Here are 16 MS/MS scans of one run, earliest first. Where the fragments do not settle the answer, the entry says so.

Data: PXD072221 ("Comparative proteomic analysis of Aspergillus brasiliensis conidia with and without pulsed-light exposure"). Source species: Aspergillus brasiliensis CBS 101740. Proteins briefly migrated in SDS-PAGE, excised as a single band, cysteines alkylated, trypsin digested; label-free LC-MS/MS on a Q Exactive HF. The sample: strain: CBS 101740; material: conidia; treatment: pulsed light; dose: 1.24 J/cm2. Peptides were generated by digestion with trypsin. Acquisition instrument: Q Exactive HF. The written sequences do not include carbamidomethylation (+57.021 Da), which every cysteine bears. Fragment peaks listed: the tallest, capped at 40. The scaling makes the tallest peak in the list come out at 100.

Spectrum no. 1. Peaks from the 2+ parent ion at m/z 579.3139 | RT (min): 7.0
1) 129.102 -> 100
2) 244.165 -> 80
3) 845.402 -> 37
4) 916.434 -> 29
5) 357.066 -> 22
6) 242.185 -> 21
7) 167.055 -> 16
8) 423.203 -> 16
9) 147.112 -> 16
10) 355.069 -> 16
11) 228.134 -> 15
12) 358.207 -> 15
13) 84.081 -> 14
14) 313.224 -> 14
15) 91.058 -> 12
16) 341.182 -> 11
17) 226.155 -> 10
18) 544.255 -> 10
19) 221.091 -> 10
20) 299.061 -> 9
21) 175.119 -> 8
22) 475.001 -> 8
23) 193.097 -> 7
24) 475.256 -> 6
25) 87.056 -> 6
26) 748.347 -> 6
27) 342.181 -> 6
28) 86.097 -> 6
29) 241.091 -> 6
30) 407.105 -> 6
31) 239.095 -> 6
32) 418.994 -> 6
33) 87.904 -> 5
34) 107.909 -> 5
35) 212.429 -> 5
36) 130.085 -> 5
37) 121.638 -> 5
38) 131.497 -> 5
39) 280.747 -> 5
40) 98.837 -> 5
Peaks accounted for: y(1) +K = 147.112; y(4) +QAE = 475.256; y(7) +TGD = 748.347; y(8) +P = 845.402; y(8)(2+) = 423.203; y(9) +A = 916.434; b(2) +LK = 242.185; b(3) +A = 313.224; y(1)-H2O = 129.102; y(1)-NH3 = 130.085; Imm-K-NH3 = 84.081; Imm-L/I = 86.097
Proposed peptide: LKAPTGDQAEK
Confidence in the match: likely
Could also be: none
Observed mass: 1156.613 Da

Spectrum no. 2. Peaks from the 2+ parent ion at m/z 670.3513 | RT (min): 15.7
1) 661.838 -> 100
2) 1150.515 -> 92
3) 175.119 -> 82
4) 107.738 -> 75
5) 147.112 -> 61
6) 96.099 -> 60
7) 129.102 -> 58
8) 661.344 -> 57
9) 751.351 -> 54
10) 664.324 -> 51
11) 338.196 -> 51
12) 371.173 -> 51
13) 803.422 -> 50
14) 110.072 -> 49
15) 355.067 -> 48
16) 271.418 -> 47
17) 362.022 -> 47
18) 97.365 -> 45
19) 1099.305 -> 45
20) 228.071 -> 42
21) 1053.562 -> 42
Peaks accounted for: none made
Proposed peptide: none found
Observed mass: 1338.688 Da

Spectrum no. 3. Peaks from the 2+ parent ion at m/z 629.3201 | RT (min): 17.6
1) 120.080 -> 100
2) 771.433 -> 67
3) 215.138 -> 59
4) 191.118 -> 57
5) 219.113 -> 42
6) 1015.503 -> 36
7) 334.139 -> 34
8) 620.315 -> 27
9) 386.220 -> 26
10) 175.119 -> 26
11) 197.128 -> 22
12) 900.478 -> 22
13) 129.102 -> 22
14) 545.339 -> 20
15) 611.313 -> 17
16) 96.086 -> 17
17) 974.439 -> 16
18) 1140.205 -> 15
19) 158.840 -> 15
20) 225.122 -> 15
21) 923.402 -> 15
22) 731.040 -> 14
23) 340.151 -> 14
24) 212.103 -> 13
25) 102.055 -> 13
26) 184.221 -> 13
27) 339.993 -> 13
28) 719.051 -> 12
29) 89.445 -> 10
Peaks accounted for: y(1) +R = 175.119; y(4) +KIE = 545.339; y(6) +PE = 771.433; y(6)(2+) = 386.220; y(7) +E = 900.478; y(8) +D = 1015.503; b(2)-H2O = 225.122; b(3)-H2O = 340.151; a(1) = 102.055; a(2) = 215.138; precursor-H2O(2+) = 620.315
Proposed peptide: EIDEPEKIER
Confidence in the match: confident
Could also be: none
Modified residues: none
Cleavages seen: 5 of 9
Species: Aspergillus brasiliensis
Observed mass: 1256.626 Da

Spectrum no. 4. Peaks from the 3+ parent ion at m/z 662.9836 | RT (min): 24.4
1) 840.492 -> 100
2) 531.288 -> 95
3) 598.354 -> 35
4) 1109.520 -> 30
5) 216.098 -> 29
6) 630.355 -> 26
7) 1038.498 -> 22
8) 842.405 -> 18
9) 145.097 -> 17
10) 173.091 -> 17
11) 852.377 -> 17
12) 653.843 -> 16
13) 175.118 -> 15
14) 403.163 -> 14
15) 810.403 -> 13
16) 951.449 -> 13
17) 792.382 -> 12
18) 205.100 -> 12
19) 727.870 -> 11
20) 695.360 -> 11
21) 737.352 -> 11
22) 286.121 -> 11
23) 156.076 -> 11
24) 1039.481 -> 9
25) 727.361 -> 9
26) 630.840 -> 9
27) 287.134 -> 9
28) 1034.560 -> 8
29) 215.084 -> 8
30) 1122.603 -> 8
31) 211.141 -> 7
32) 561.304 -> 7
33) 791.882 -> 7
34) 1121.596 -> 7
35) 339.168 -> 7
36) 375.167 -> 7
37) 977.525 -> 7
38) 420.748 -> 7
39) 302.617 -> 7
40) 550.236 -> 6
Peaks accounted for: y(1) +R = 175.118; y(5) = 531.288; y(6) +V = 630.355; y(8) +PL = 840.492; y(8)(2+) = 420.748; y(10) +GH = 1034.560; y(11) +S = 1121.596; y(11)(2+) = 561.304; y(13)(2+) +GQ = 653.843; b(4)-H2O = 403.163; internal PL = 211.141; internal QS = 216.098; y(11) 13C = 1122.603
Proposed peptide: STMTEMGQSGHPLVPGTTR
Confidence in the match: probable
Could also be: none
Modified residues: none
Cleavages seen: 7 of 18
Species: Aspergillus brasiliensis
Observed mass: 1985.929 Da

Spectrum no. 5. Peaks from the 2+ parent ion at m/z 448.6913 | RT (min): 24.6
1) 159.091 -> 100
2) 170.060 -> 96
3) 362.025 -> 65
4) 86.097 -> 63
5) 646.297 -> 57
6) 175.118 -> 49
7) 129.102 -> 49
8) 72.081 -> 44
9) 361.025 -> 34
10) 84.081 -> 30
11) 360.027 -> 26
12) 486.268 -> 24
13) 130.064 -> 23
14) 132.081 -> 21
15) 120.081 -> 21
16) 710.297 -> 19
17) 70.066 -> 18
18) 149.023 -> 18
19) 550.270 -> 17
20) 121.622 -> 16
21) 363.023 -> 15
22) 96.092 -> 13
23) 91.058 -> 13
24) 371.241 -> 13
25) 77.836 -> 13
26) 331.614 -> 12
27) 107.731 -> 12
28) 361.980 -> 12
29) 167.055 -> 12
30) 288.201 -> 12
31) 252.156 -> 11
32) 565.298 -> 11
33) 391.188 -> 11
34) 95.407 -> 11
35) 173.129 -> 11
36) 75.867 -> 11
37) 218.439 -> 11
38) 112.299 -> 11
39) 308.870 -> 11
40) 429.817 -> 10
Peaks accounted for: none made
Proposed peptide: not identified
Observed mass: 895.368 Da

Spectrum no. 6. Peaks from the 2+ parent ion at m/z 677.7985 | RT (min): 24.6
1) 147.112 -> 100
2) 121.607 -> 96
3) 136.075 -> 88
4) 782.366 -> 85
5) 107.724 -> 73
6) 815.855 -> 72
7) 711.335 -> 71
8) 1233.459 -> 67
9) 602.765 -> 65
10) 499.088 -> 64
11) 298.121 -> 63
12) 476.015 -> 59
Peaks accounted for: y(1) +K = 147.112; y(6) = 711.335; y(7) +A = 782.366; b(2)-H2O = 298.121; Imm-Y = 136.075
Proposed peptide: EWQEASNEYAK
Confidence in the match: probable
Could also be: none
Modified residues: none
Cleavages seen: 3 of 10
Species: Aspergillus brasiliensis
Observed mass: 1353.582 Da

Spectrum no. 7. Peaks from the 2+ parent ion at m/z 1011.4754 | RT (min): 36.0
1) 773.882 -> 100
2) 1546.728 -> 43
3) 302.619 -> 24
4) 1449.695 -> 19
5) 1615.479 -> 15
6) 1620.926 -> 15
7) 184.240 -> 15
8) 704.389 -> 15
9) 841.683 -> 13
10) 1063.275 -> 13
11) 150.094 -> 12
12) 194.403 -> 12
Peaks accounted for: y(6) = 704.389; y(12) = 1449.695; y(13) +P = 1546.728; y(13)(2+) = 773.882
Proposed peptide: ETTGSPPNQYNESETLVR
Confidence in the match: possible
Could also be: none
Observed mass: 2020.936 Da

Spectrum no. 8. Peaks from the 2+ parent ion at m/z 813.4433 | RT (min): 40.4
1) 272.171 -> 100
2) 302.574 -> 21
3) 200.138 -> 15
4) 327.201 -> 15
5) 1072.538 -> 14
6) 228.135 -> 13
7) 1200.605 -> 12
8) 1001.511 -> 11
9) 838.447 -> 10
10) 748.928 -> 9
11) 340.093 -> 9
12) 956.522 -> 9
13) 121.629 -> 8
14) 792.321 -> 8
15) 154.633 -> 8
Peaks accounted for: y(8) = 838.447; y(9) +Y = 1001.511; y(10) +A = 1072.538; y(11) +Q = 1200.605; b(2) +NI = 228.135; b(3) +V = 327.201; a(2) = 200.138
Proposed peptide: NIVVQAYSPLAHGTR
Confidence in the match: probable
Could also be: none
Modified residues: none
Cleavages seen: 6 of 14
Species: Aspergillus brasiliensis
Observed mass: 1624.872 Da

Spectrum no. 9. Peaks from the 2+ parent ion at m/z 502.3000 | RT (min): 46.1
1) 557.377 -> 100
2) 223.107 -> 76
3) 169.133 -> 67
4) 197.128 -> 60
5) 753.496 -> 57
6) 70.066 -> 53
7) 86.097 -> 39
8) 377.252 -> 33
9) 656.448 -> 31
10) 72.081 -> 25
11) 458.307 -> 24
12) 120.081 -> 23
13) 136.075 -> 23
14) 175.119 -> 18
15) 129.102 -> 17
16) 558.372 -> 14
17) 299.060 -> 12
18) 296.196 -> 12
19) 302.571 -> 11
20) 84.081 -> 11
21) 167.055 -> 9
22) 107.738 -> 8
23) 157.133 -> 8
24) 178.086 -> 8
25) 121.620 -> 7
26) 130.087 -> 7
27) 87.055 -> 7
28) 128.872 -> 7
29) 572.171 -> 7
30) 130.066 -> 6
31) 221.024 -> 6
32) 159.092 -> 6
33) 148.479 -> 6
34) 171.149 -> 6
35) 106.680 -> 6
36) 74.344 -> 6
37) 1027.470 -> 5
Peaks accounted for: y(1) +R = 175.119; y(4) +VLA = 458.307; y(5) +V = 557.377; y(6) +V = 656.448; y(7) +P = 753.496; y(7)(2+) = 377.252; a(2) = 223.107; internal PV-CO = 169.133; internal PV = 197.128; internal PVV = 296.196; Imm-P = 70.066; Imm-V = 72.081; Imm-L/I = 86.097; Imm-Y = 136.075
Proposed peptide: SYPVVVLAR
Confidence in the match: probable
Could also be: none
Modified residues: none
Cleavages seen: 5 of 8
Species: Aspergillus brasiliensis
Observed mass: 1002.585 Da

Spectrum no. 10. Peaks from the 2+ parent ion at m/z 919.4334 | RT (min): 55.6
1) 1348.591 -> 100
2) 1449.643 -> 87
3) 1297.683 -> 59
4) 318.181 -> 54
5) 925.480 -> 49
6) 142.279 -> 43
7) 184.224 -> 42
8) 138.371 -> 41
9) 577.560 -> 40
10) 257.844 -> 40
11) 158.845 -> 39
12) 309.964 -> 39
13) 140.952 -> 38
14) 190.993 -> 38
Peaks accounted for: y(11) = 1348.591; y(12) +T = 1449.643; b(3) +LFG = 318.181
Proposed peptide: LFGATSSYDENIYTTR
Confidence in the match: possible
Could also be: none
Observed mass: 1836.852 Da

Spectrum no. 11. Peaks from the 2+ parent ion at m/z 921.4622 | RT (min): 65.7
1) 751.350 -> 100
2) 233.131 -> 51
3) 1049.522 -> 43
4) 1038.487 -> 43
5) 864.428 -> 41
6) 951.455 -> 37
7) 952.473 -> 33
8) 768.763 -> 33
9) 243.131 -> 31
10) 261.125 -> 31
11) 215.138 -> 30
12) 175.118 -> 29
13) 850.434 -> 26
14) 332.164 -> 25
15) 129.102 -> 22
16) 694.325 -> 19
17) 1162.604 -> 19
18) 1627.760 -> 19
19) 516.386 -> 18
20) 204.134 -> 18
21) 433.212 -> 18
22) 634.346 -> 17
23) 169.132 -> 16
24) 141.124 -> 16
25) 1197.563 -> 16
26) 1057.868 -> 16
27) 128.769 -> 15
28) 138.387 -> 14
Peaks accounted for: y(2) +GK = 204.134; y(8) = 850.434; y(10) +AQ = 1049.522; y(11) +L = 1162.604; b(2) +M[Oxidation]L = 261.125; b(3) +A = 332.164; b(8) = 864.428; y(1)-H2O = 129.102; y(4)-NH3 = 433.212; a(2) = 233.131
Proposed peptide: M[Oxidation]LASNFLAQSEALM[Oxidation]VGK
Confidence in the match: probable
Could also be: none
Modified residues: oxidation on M1 and oxidation on M14
Cleavages seen: 7 of 16
Species: Aspergillus brasiliensis
Observed mass: 1840.910 Da

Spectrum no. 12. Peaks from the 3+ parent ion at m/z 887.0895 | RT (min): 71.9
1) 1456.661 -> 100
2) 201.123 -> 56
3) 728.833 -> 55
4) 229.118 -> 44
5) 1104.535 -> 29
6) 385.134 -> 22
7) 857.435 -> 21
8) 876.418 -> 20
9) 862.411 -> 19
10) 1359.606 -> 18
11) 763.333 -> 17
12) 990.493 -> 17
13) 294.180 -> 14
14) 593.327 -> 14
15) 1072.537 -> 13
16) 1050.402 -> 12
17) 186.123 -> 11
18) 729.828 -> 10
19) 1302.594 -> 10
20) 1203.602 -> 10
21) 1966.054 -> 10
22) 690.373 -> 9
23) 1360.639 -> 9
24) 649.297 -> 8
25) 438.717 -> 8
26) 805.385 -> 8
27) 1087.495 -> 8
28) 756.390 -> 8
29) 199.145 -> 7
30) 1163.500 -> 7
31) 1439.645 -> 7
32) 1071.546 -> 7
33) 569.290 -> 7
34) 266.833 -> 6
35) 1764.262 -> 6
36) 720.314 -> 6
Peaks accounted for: none made
Proposed peptide: no reliable match
Observed mass: 2658.247 Da

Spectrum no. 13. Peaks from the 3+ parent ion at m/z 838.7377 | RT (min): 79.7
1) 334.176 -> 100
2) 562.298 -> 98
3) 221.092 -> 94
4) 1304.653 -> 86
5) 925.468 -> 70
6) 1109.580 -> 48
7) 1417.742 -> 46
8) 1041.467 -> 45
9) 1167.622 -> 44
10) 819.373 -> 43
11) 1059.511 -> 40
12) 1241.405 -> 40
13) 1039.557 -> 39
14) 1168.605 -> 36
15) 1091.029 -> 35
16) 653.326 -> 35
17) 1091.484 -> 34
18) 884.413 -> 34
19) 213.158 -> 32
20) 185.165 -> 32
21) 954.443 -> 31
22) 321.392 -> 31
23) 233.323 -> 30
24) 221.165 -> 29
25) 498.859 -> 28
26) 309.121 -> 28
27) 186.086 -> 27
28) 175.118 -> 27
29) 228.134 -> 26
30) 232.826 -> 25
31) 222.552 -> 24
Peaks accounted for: y(5) = 562.298; y(8) +YTV = 925.468; y(10) +EI = 1167.622; y(11) +H = 1304.653; y(12) +I = 1417.742; y(17)(2+) = 1041.467; y(18)(2+) +V = 1091.029; b(2) +YG = 221.092; b(3) +I = 334.176; internal IV-CO = 185.165; internal IV = 213.158
Proposed peptide: YGIVCM[Oxidation]EDLIHEIYTVGPNFK
Confidence in the match: probable
Could also be: none
Modified residues: oxidation on M6
Cleavages seen: 8 of 20
Species: Aspergillus brasiliensis
Observed mass: 2513.191 Da

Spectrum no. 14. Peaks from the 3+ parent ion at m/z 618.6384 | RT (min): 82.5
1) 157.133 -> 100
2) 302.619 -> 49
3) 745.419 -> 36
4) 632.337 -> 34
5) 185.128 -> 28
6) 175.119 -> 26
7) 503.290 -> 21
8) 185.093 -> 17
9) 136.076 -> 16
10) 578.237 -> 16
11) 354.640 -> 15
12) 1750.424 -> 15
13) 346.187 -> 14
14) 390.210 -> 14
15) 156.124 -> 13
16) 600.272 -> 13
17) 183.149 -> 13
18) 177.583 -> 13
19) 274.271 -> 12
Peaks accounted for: none made
Proposed peptide: none found
Observed mass: 1852.893 Da

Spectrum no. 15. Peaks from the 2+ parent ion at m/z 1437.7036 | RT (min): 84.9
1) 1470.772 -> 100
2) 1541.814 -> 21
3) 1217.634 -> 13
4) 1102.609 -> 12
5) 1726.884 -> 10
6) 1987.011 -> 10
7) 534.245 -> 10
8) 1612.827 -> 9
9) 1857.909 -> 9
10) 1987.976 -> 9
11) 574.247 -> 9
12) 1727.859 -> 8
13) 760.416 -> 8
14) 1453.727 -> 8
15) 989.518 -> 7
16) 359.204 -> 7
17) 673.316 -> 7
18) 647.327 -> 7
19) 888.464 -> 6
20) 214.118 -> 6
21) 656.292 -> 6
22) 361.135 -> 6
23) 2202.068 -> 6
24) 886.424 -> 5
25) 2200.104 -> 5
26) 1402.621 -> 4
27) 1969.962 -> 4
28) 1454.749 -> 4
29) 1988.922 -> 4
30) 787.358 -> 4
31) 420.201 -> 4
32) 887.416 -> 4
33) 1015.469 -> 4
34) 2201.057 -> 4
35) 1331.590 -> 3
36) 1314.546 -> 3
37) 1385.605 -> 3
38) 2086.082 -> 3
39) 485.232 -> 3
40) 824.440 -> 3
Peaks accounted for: y(3) +PSR = 359.204; y(7) = 673.316; y(8) +N = 787.358; y(19) = 1988.922; b(13) = 1470.772; b(20) = 2202.068; y(7)-NH3 = 656.292; b(13)-NH3 = 1453.727; b(15)-H2O = 1727.859; internal AAA = 214.118
Proposed peptide: VIFLPAMNQTVQQQM[Oxidation]AAAENAGEGPSR
Confidence in the match: possible
Could also be: VIFLPAM[Oxidation]NQTVQQQMAAAENAGEGPSR (unlikely)
Observed mass: 2873.393 Da

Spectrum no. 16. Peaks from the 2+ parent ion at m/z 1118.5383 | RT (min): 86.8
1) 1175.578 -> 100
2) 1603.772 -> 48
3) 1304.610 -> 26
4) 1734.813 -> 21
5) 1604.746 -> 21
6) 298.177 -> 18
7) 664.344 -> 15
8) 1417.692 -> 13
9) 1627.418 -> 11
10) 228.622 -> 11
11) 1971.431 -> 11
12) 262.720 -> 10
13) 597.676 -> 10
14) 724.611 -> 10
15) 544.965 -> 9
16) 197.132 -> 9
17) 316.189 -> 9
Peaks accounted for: y(5) = 664.344; y(9) = 1175.578; y(10) +E = 1304.610; y(11) +L = 1417.692; y(13) +GE = 1603.772; y(14) +M = 1734.813; b(3) +TTL = 316.189; b(3)-H2O = 298.177
Proposed peptide: TTLWMGELEPWIDENFVR
Confidence in the match: probable
Could also be: none
Modified residues: none
Cleavages seen: 7 of 17
Species: Aspergillus brasiliensis
Observed mass: 2235.062 Da